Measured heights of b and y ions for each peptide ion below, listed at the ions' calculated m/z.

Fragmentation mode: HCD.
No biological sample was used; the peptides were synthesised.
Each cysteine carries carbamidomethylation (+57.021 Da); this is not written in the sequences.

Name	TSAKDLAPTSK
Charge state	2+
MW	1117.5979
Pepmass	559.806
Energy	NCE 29
idx,mz,I(rel),annotation
1,147.113,21,y1
2,189.087,22,b2
3,234.145,35,y2
4,260.124,4,b3
5,335.193,8,y3
6,388.219,8,b4
7,392.714,3,b8 2+
8,430.248,34,y8 2+
9,432.245,83,y4
10,465.766,62,y9 2+
11,503.282,31,y5
12,509.282,57,y10 2+
13,616.366,36,y6
14,687.367,47,b7
15,731.393,100,y7
16,784.420,4,b8
17,859.488,37,y8
18,885.468,11,b9
19,930.525,30,y9
20,972.500,8,b10
21,1017.557,4,y10

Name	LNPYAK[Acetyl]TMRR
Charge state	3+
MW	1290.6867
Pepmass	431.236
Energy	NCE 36
idx,mz,I(rel),annotation
1,175.119,44,y1
2,228.134,18,b2
3,325.187,2,b3
4,331.220,1,y2
5,367.211,8,y5 2+
6,402.729,63,y6 2+
7,462.261,4,y3
8,484.261,81,y7 2+
9,488.250,1,b4
10,532.787,100,y8 2+
11,559.295,2,b9 2+
12,563.308,6,y4
13,589.809,11,y9 2+
14,733.414,2,y5
15,804.451,8,y6
16,967.514,5,y7

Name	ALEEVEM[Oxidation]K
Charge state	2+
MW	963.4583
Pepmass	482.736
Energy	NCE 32
idx,mz,I(rel),annotation
1,147.113,10,y1
2,185.128,69,b2
3,261.633,3,y4 2+
4,294.148,44,y2
5,314.171,8,b3
6,423.191,25,y3
7,443.214,3,b4
8,447.218,5,y7 2+
9,522.259,33,y4
10,651.302,44,y5
11,780.344,100,y6
12,893.428,5,y7

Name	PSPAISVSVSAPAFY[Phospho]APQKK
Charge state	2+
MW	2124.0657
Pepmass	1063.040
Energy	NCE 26
idx,mz,I(rel),annotation
1,275.208,3,y2
2,353.182,24,b4
3,466.266,35,b5
4,500.319,18,y4
5,553.298,7,b6
6,571.356,15,y5
7,652.366,20,b7
8,739.398,13,b8
9,814.386,4,y6
10,838.467,7,b9
11,886.953,5,y16 2+
12,925.499,11,b10
13,961.454,4,y7
14,970.998,98,y18 2+
15,996.536,24,b11
16,1014.514,22,y19 2+
17,1129.544,100,y9
18,1200.581,30,y10
19,1287.613,59,y11
20,1386.682,14,y12
21,1473.714,41,y13
22,1572.782,5,y14
23,1659.814,23,y15

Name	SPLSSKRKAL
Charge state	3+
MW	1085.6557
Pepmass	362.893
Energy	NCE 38
idx,mz,I(rel),annotation
1,132.102,18,y1
2,185.092,9,b2
3,203.139,4,y2
4,308.219,4,y5 2+
5,331.234,7,y3
6,351.735,18,y6 2+
7,395.251,62,y7 2+
8,451.793,23,y8 2+
9,487.335,12,y4
10,500.319,6,y9 2+
11,615.430,14,y5
12,702.462,37,y6
13,789.494,100,y7
14,902.578,16,y8

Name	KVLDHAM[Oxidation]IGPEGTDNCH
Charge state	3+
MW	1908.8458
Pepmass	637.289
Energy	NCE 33
idx,mz,I(rel),annotation
1,156.077,100,y1
2,228.171,7,b2
3,297.174,28,b5 2+
4,316.107,28,y2
5,332.692,40,b6 2+
6,341.255,4,b3
7,352.127,2,y6 2+
8,406.210,57,b7 2+
9,430.150,30,y3
10,456.282,8,b4
11,462.752,6,b8 2+
12,465.175,37,y8 2+
13,491.263,12,b9 2+
14,493.685,8,y9 2+
15,539.789,1,b10 2+
16,545.177,18,y4
17,593.341,15,b5
18,604.311,2,b11 2+
19,632.821,1,b12 2+
20,646.225,11,y5
21,664.378,12,b6
22,703.246,50,y6
23,727.793,3,y13 2+
24,785.306,1,y14 2+
25,811.413,16,b7
26,832.289,16,y7
27,841.849,3,y15 2+
28,891.383,2,y16 2+
29,924.497,4,b8
30,929.342,30,y8
31,981.519,8,b9
32,986.363,23,y9
33,1099.447,6,y10

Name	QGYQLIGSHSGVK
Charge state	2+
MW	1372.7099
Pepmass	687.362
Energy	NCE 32
idx,mz,I(rel),annotation
1,147.113,13,y1
2,186.087,15,b2
3,303.203,5,y3
4,349.151,45,b3
5,390.235,17,y4
6,477.209,8,b4
7,527.294,10,y5
8,590.293,7,b5
9,594.822,5,y11 2+
10,614.326,10,y6
11,623.333,3,y12 2+
12,671.347,100,y7
13,784.431,73,y8
14,897.515,47,y9
15,1025.574,15,y10
16,1188.637,8,y11
17,1245.659,3,y12

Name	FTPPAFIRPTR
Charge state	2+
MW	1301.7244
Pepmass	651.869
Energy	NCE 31
idx,mz,I(rel),annotation
1,175.119,5,y1
2,249.123,3,b2
3,373.219,3,y3
4,479.285,5,y8 2+
5,527.811,100,y9 2+
6,578.335,8,y10 2+
7,860.510,1,y7
8,957.563,5,y8
9,1054.616,5,y9

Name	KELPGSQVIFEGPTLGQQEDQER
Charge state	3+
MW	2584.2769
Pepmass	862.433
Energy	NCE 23
idx,mz,I(rel),annotation
1,175.119,7,y1
2,304.162,7,y2
3,371.229,31,b3
4,420.235,7,b8 2+
5,432.220,9,y3
6,476.777,7,b9 2+
7,495.218,2,y8 2+
8,547.247,11,y4
9,550.311,7,b10 2+
10,551.760,11,y9 2+
11,614.832,4,b11 2+
12,643.343,9,b12 2+
13,650.810,51,y11 2+
14,676.290,16,y5
15,679.321,40,y12 2+
16,740.394,9,b7
17,742.393,20,b14 2+
18,743.842,9,y13 2+
19,798.935,13,b15 2+
20,804.348,22,y6
21,817.376,20,y14 2+
22,827.446,9,b16 2+
23,839.462,24,b8
24,873.918,4,y15 2+
25,891.475,4,b17 2+
26,932.407,13,y7
27,952.546,33,b9
28,955.505,2,b18 2+
29,989.428,100,y8
30,1020.026,2,b19 2+
31,1077.539,2,b20 2+
32,1099.615,16,b10
33,1102.512,11,y9
34,1108.035,9,y20 2+
35,1203.560,2,y10
36,1228.657,16,b11
37,1285.679,16,b12
38,1300.613,11,y11
39,1357.634,11,y12

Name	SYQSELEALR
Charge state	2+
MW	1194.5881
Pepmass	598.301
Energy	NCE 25
idx,mz,I(rel),annotation
1,175.119,11,y1
2,251.103,42,b2
3,288.203,9,y2
4,359.240,23,y3
5,379.161,23,b3
6,466.193,7,b4
7,473.254,47,y8 2+
8,488.283,30,y4
9,554.785,6,y9 2+
10,595.236,5,b5
11,601.367,38,y5
12,708.320,2,b6
13,730.409,22,y6
14,817.441,100,y7
15,837.362,1,b7
16,908.400,1,b8
17,945.500,56,y8

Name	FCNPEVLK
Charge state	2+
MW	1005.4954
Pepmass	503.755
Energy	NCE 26
idx,mz,I(rel),annotation
1,147.113,9,y1
2,260.197,9,y2
3,308.106,51,b2
4,359.265,7,y3
5,422.149,9,b3
6,430.221,13,y7 2+
7,488.308,2,y4
8,585.361,53,y5
9,648.245,2,b5
10,699.404,100,y6
11,747.313,4,b6
12,859.434,40,y7